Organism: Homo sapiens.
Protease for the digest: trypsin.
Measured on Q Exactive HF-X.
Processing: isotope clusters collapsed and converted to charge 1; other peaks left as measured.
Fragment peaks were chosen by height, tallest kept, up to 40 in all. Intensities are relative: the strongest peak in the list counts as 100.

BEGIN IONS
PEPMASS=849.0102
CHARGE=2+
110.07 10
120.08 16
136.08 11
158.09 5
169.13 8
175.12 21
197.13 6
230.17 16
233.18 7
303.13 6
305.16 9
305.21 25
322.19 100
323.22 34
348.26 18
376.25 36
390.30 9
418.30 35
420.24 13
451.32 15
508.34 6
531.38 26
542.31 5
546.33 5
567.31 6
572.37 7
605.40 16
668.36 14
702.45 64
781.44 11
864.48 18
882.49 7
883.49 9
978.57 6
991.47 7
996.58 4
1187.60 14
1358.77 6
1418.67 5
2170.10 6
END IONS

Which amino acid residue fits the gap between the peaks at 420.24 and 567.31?
It works out to 147.07, which fits phenylalanine (F) (residue mass 147.07).

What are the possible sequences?
#1 [+304.2071]-DFTLTLPPGK[+304.2071] (prob. 99%)

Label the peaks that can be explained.
  451.32 y1
  508.34 y2
  605.40 y3
  702.45 y4
  420.24 b1
  567.31 b2
  668.36 b3
  781.44 b4
  882.49 b5
  864.48 b5-H2O
  120.08 immonium F
  305.21 tag ion

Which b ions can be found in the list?
b1, b2, b3, b4 and b5.

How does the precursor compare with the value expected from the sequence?
Calculation gives m/z 849.0101, hence an error of +0.1 ppm.

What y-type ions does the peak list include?
y1, y2, y3 and y4.